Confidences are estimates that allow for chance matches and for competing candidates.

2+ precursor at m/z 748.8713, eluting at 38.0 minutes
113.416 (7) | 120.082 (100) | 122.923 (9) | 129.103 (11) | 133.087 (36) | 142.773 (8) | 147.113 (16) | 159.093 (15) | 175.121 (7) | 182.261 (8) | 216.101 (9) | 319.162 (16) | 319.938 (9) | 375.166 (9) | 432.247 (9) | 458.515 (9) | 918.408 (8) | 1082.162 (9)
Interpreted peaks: -
Ranking: no reliable match
Neutral mass: 1495.728 Da

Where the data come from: Digestion: trypsin. Fragmentation was carried out by HCD.